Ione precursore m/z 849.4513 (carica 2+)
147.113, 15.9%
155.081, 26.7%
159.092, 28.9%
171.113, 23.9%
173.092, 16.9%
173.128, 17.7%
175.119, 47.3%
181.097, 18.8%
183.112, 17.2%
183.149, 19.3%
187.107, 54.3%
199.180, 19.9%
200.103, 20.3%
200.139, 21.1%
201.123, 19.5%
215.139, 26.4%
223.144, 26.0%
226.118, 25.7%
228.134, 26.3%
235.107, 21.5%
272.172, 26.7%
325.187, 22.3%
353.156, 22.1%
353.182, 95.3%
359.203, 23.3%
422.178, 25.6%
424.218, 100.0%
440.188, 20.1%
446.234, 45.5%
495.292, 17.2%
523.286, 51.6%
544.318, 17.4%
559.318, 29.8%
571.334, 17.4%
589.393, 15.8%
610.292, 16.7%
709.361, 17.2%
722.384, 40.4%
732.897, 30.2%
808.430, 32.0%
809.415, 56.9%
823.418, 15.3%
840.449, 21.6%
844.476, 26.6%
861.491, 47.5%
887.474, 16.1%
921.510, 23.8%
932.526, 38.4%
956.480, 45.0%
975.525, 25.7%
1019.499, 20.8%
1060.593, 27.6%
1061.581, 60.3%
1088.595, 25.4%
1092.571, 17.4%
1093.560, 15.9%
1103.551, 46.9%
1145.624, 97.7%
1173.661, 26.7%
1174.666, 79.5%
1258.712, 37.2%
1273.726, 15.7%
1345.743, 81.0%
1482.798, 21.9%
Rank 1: (cam)-SAHSIGLMWWLLAR, probability 0.55; alternatively SAH(cam)SIGLMWWLLAR, probability 0.15
Peak annotations (best match):
m/z 159.092: imm. W
m/z 175.119: y(1)
m/z 353.156: b(3)
m/z 422.178: b(4)-H2O
m/z 440.188: b(4)
m/z 610.292: b(6)
m/z 732.897: y(12)-H2O++
m/z 840.449: precursor-H2O++
m/z 844.476: y(6)
m/z 975.525: y(7)
m/z 1088.595: y(8)
m/z 1145.624: y(9)
m/z 1258.712: y(10)
m/z 1345.743: y(11)
m/z 1482.798: y(12)

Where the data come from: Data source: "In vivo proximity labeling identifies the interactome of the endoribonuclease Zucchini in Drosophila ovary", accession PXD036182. The sample comes from Drosophila melanogaster. Sample conditions: material: ovary; genotype: transgenic Zucchini-TurboID; treatment: bait: Zucchini-TurboID; extract: streptavidin-enriched biotinylated peptides. Proteins were digested with trypsin. Which instrument and fragmentation? Orbitrap Eclipse and HCD.